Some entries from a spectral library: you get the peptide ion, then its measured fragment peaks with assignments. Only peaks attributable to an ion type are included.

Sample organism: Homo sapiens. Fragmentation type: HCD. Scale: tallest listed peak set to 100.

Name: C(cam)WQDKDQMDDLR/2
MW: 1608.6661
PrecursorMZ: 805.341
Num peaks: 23
133.043 4 a1+
159.090 6 immonium W
175.119 18 y1+
288.202 100 y2+
319.122 49 a2+
347.116 25 b2+
403.228 15 y3+
475.174 11 b3+
518.261 4 y4+
590.200 11 b4+
623.769 8 y10-NH3++
649.299 4 y5+
760.328 4 y6-NH3+
777.353 21 y6+
796.823 36 p-NH3++
833.321 4 b6+
892.376 30 y7+
1020.478 18 y8+
1135.504 28 y9+
1207.446 3 b9+
1246.536 9 y10-NH3+
1263.568 14 y10+
1322.484 14 b10+
Chance of being right: 99%

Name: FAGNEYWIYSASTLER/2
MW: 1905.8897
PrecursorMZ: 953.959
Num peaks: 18
120.081 27 immonium F
136.076 10 immonium Y
172.073 7 int. GN
175.120 23 y1+
191.118 7 a2+
219.113 20 b2+
244.093 6 int. NE
372.153 6 int. AGNE
605.329 11 y5+
676.365 20 y6+
763.398 34 y7+
851.345 10 b7-NH3+
926.460 100 y8+
945.450 9 p-NH3++
1039.548 75 y9+
1225.632 62 y10+
1388.689 24 y11+
1389.688 26 y11+ isotope
Chance of being right: 99%